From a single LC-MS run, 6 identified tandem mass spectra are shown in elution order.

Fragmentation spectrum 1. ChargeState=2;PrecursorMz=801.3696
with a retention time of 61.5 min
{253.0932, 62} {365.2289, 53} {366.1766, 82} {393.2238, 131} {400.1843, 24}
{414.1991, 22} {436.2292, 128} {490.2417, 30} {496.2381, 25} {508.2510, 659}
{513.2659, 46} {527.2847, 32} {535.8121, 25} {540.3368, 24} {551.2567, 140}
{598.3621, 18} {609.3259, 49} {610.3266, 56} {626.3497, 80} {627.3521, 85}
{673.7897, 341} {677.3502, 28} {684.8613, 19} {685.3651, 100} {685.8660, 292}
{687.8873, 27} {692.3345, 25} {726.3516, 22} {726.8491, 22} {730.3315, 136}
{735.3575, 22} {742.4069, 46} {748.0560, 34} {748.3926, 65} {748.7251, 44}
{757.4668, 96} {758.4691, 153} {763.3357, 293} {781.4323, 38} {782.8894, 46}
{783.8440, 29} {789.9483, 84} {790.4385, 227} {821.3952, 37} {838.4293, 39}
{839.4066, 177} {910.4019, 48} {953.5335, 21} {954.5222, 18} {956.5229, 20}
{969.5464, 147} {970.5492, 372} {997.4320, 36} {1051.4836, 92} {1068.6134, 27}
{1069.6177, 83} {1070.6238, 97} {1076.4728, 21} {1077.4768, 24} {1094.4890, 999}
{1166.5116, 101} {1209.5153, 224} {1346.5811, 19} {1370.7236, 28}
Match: AALHDPSFPDDFNR
Confidence: very high, 99%
Calculated monoisotopic mass: 1600.7270 Da; Bond coverage: 9 of 13
Fragment assignments: y9 (1094.4890); b5 (508.2510); y11++ (673.7897); y6 (763.3357); y10 (1209.5153); b8 (839.4066); y4 (551.2567); y12++ (730.3315); b4 (393.2238); y3 (436.2292); b11 (1166.5116); b10 (1051.4836); internal LHD (366.1766); internal HD (253.0932); a4 (365.2289); y7 (910.4019); b8-H2O (821.3952); y8 (997.4320); b5-H2O (490.2417); b7 (692.3345); y9-H2O isotope (1077.4768); y9-H2O (1076.4728); y11 (1346.5811)

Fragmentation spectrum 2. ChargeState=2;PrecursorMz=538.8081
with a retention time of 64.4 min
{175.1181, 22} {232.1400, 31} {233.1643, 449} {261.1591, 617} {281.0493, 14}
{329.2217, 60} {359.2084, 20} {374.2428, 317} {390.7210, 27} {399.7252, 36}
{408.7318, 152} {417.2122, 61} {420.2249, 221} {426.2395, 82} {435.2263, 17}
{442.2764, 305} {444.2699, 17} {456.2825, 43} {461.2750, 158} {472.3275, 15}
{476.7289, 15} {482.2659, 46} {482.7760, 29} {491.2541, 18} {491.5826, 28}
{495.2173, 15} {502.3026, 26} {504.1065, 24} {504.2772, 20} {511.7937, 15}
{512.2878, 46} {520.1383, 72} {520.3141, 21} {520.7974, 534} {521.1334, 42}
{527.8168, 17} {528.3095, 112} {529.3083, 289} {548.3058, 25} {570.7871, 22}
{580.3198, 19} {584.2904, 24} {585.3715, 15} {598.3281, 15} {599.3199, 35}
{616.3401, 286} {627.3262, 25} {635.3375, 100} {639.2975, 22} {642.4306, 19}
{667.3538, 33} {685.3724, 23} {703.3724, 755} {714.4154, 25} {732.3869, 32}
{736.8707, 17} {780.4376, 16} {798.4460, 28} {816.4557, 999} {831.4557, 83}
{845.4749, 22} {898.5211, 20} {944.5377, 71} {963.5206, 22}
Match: IFISSSPLGR
Confidence: very high, 99%
Calculated monoisotopic mass: 1075.6026 Da; Bond coverage: 9 of 9
Fragment assignments: y8 (816.4557); y7 (703.3724); b2 (261.1591); a2 (233.1643); b3 (374.2428); y4 (442.2764); y5 (529.3083); y6 (616.3401); b4 (461.2750); y8++ (408.7318); b6 (635.3375); y9++ (482.2659); y8-H2O++ (399.7252); b7 (732.3869); y2 (232.1400); y8-H2O (798.4460); b5 (548.3058); y1 (175.1181); y9 (963.5206); b8 (845.4749); a5 (520.3141); internal FISS (435.2263); y6-H2O (598.3281)

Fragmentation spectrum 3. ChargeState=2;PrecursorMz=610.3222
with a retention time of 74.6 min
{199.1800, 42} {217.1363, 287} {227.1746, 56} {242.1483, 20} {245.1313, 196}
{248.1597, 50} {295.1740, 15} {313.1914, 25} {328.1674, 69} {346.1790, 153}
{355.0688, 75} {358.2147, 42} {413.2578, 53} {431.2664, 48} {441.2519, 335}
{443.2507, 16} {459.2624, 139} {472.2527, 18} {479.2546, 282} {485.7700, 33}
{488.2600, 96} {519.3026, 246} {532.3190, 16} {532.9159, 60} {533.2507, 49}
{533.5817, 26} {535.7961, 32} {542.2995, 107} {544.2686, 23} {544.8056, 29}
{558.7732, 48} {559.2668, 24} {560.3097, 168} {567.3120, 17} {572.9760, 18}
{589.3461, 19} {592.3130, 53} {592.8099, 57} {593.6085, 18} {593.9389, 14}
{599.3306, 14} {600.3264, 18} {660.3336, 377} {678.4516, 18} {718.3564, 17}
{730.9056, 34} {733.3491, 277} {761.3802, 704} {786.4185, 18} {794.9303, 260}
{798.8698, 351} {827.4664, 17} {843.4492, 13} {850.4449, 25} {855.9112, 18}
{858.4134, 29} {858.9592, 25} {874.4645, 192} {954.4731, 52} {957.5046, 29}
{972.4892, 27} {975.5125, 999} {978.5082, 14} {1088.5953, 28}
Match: MITITPWETK
Confidence: very high, 99%
Calculated monoisotopic mass: 1218.6318 Da; Bond coverage: 7 of 9
Fragment assignments: y8 (975.5125); y6 (761.3802); y5 (660.3336); b4-H2O (441.2519); a2 (217.1363); y8-H2O++ (479.2546); b2 (245.1313); y7 (874.4645); b5 (560.3097); b3 (346.1790); b4 (459.2624); b5-H2O (542.2995); y8++ (488.2600); b3-H2O (328.1674); b8-H2O (954.4731); y2 (248.1597); a4 (431.2664); y9-H2O++ (535.7961); y8-H2O (957.5046); y9++ (544.8056); y9 (1088.5953); b8 (972.4892); a5 (532.3190); b7 (843.4492)

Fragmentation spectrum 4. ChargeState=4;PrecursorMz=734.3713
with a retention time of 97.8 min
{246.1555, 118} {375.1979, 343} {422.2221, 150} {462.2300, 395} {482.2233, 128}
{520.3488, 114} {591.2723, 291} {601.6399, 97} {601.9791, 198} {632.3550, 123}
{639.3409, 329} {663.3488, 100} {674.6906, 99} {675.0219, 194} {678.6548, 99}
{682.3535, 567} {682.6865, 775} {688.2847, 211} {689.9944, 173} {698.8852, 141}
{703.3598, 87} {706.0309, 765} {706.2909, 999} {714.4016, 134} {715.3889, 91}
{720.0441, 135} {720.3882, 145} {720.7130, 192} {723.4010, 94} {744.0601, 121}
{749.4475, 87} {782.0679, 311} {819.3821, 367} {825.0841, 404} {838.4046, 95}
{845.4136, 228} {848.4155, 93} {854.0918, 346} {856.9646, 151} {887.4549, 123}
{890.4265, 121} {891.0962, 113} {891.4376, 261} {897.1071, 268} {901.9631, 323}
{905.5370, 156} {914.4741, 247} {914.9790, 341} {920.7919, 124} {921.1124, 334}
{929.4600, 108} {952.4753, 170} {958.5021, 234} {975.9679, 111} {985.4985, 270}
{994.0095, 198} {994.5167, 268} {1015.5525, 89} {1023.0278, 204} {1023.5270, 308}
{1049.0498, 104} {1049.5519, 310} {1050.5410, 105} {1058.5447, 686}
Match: AWADNKIDRNTYQILLEALDESEAR
Confidence: high, 90%
Calculated monoisotopic mass: 2933.4519 Da; Bond coverage: 11 of 24
Fragment assignments: y6 (706.2909); b17+++ isotope (682.6865); b18+++ (706.0309); b18++ (1058.5447); b17+++ (682.3535); b21+++ (825.0841); y4 (462.2300); y7 (819.3821); b22+++ (854.0918); y3 (375.1979); b16+++ (639.3409); b15++ (901.9631); b20+++ (782.0679); b17++ isotope (1023.5270); y5 (591.2723); b23+++ (897.1071); b16++ (958.5021); b14++ (845.4136); y6-H2O (688.2847); b17++ (1023.0278); b15+++ isotope (601.9791); b24+++ (920.7919); y8 (890.4265); y2 (246.1555); b15+++ (601.6399)

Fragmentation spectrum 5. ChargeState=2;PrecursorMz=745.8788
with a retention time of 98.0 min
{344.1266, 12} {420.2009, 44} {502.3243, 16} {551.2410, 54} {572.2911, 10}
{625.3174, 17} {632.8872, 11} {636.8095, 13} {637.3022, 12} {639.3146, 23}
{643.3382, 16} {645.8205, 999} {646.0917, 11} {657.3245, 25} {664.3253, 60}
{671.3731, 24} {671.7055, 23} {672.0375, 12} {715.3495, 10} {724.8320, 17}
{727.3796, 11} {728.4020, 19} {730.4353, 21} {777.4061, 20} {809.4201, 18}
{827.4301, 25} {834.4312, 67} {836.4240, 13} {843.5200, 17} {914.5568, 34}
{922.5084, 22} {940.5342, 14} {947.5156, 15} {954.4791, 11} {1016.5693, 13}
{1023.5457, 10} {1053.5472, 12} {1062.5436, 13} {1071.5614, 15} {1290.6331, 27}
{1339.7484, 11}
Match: SIPMDIGIIMNMR
Confidence: very high, 99%
Calculated monoisotopic mass: 1489.7455 Da; Bond coverage: 8 of 12
Fragment assignments: y11++ (645.8205); y7 (834.4312); y5 (664.3253); y4 (551.2410); y3 (420.2009); y11 (1290.6331); b8 (827.4301); b6 (657.3245); b6-H2O (639.3146); b9-H2O (922.5084); y6 (777.4061); b8-H2O (809.4201); y8 (947.5156); b10 (1071.5614); y11-H2O++ (636.8095); y9 (1062.5436); b10-H2O (1053.5472); y11-NH3++ (637.3022); internal PMD (344.1266)

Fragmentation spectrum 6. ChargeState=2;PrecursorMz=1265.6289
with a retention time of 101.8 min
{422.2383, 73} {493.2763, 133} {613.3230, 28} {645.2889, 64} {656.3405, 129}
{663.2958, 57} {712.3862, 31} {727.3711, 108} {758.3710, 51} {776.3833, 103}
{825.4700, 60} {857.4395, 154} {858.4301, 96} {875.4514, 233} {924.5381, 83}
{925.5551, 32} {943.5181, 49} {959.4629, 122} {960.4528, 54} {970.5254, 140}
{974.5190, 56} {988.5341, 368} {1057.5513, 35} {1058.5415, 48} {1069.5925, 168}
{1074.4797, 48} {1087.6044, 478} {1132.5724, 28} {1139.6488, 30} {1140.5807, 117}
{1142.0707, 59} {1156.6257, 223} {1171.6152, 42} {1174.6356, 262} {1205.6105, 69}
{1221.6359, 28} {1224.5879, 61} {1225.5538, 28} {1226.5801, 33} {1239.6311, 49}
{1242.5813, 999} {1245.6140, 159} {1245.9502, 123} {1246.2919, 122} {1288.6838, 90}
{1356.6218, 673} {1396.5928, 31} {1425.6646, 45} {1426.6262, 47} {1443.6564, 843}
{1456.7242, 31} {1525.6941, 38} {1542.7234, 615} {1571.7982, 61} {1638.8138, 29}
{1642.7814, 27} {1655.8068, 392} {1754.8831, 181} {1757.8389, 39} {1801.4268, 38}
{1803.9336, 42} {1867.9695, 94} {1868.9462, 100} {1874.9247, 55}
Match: YSPESVIVIVSNPADTMAYAFQK
Confidence: very high, 99%
Calculated monoisotopic mass: 2529.2461 Da; Bond coverage: 14 of 22
Fragment assignments: y11 (1242.5813); y13 (1443.6564); y12 (1356.6218); y14 (1542.7234); b10 (1087.6044); y15 (1655.8068); b9 (988.5341); b11 (1174.6356); b8 (875.4514); b11-H2O (1156.6257); y16 (1754.8831); b10-H2O (1069.5925); b8-H2O (857.4395); b9-H2O (970.5254); y4 (493.2763); y5 (656.3405); y8 (959.4629); y21++ (1140.5807); y6 (727.3711); b7 (776.3833); y17 (1867.9695); b12 (1288.6838); y3 (422.2383); b6-H2O (645.2889); b15 (1571.7982); b6 (663.2958); b18 (1874.9247); b7-H2O (758.3710); y9 (1074.4797); y13-NH3 (1426.6262); y14-NH3 (1525.6941); y11-NH3 (1225.5538)

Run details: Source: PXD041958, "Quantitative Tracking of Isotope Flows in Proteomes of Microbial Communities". Chemoautotrophic acid mine drainage biofilms grown in laboratory bioreactors with (15NH4)2SO4 as nitrogen source; whole-cell protein extract digested and analysed by LC-MS/MS on an LTQ Orbitrap Velos with Orbitrap MS2. Experimental condition: organism: acid mine drainage microbial community; material: biofilm; time: time point 0; setting: laboratory bioreactor, 40 °C, aerobic. The proteins underwent trypsin digestion. Instrument used: LTQ Orbitrap Velos. Fragmentation used: CID.